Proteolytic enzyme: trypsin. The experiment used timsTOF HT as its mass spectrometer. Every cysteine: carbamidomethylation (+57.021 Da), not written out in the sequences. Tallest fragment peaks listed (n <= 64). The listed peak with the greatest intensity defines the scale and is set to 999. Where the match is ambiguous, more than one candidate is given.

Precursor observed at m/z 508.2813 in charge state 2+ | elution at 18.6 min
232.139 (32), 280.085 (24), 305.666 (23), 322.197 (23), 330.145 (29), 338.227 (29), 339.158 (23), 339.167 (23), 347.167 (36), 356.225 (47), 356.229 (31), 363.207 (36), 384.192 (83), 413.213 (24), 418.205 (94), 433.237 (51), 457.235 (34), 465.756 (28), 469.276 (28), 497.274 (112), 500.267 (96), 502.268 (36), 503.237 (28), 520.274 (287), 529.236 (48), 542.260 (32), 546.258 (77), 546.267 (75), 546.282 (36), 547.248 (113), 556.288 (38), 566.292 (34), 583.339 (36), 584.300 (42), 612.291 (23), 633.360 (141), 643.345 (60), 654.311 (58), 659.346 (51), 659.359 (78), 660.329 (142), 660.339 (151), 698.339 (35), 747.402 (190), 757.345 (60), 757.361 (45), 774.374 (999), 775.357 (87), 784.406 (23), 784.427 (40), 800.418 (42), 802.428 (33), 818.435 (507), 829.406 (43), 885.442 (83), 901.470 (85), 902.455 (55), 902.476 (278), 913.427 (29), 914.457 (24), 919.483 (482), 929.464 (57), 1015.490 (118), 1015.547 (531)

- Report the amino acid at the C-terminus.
  R, arginine.

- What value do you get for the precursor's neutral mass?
  1014.548 Da; that is (m/z − 1.00728) times 2.

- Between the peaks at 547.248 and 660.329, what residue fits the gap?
  Gap 113.081: leucine or isoleucine (L/I), residue mass 113.084.

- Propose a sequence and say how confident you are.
  LKNIQ(+0.98)ADGR
Confidence: 98%

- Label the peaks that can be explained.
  {"232.139": "y2", "347.167": "y3", "356.229": "b3", "418.205": "y4", "529.236": "y5-H2O", "547.248": "y5", "660.329": "y6", "757.345": "y7-NH3", "774.374": "y7", "784.427": "b7", "885.442": "y8-NH3", "902.476": "y8"}